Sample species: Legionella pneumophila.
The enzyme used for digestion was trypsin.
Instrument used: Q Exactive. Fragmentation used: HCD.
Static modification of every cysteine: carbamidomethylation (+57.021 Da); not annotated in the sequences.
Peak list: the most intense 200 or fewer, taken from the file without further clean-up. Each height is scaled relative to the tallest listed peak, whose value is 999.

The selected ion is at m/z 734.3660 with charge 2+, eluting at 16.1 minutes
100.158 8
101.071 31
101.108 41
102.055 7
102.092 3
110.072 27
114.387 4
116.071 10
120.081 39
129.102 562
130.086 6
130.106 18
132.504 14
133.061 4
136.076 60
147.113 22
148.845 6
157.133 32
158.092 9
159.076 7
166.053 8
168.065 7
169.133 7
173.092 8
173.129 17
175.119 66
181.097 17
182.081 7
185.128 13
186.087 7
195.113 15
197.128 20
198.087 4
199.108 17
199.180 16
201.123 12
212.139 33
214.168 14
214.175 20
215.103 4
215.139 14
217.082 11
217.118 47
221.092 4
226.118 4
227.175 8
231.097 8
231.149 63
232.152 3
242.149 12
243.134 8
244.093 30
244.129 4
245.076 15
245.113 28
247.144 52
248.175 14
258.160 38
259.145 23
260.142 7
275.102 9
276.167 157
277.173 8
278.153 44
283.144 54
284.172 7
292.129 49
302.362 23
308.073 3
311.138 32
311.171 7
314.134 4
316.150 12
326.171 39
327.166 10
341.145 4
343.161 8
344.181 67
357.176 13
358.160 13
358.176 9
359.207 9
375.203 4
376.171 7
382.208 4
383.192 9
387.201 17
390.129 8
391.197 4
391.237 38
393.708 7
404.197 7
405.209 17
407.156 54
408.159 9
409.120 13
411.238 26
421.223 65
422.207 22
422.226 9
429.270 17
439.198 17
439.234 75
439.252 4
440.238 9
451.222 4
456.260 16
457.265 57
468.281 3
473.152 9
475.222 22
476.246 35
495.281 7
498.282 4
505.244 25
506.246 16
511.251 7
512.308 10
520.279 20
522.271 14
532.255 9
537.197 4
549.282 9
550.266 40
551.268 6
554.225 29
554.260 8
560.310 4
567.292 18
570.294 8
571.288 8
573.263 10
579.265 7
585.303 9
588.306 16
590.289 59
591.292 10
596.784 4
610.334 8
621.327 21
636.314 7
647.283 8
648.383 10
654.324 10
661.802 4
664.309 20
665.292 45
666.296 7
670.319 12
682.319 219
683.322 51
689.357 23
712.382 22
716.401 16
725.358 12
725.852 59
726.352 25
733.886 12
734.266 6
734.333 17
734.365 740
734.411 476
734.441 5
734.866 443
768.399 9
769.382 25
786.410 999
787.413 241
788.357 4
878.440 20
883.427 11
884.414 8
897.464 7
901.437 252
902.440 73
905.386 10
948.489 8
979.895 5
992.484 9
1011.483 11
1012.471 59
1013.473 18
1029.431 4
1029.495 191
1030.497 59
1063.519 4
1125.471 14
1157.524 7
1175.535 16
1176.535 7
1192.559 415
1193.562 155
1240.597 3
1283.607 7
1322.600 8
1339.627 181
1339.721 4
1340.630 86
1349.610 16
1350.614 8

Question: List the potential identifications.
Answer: KFYQDPVNAETR (near certain)

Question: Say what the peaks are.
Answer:
786.41	y(7)
734.37	p 2+
734.87	p 2+ M+1
1192.56	b(10)
901.44	y(8)
787.41	y(7) M+1
682.32	b(5)
1029.50	y(9)
1339.63	y(11)
276.17	b(2)
1193.56	b(10) M+1
1340.63	y(11) M+1
439.23	b(3)
902.44	y(8) M+1
175.12	y(1)
421.22	b(3)-H2O
136.08	imm. Y
1012.47	y(9)-NH3
1030.50	y(9) M+1
725.85	p-NH3 2+
590.29	y(5)
407.16	int. YQD
283.14	int. FY-CO
683.32	b(5) M+1
292.13	int. YQ
665.29	b(5)-NH3
101.11	a(1)
550.27	b(4)-NH3
120.08	imm. F
258.16	b(2)-H2O
476.25	y(4)
311.14	int. FY
101.07	imm. Q
244.09	int. QD
554.23	int. FYQD
411.24	a(3)
726.35	p-NH3 2+ M+1
769.38	y(7)-NH3
689.36	y(6)
259.15	b(2)-NH3
422.21	b(3)-NH3
664.31	b(5)-H2O
197.13	int. PV
878.44	b(7)
1013.47	y(9)-NH3 M+1
567.29	b(4)
387.20	y(3)-H2O
405.21	y(3)
439.20	int. FYQ
1175.54	b(10)-NH3
248.18	a(2)
670.32	y(11) 2+
725.36	p-H2O 2+
1011.48	y(9)-H2O
883.43	y(8)-H2O
573.26	y(5)-NH3
591.29	y(5) M+1
654.32	a(5)
549.28	b(4)-H2O
408.16	int. YQD M+1
992.48	b(8)
768.40	y(7)-H2O
158.09	y(1)-NH3
422.23	b(3)-H2O M+1
440.24	b(3) M+1
277.17	b(2) M+1
231.10	int. ET
884.41	y(8)-NH3
1322.60	y(11)-NH3
186.09	int. NA
169.13	int. PV-CO
1176.54	b(10)-NH3 M+1
311.17	int. PVN
102.06	imm. E
666.30	b(5)-NH3 M+1
393.71	y(7) 2+
511.25	int. PVNAE
551.27	b(4)-NH3 M+1
596.78	b(10) 2+
1063.52	b(9)
382.21	int. PVNA
451.22	y(8) 2+
341.15	int. QDP
661.80	y(11)-NH3 2+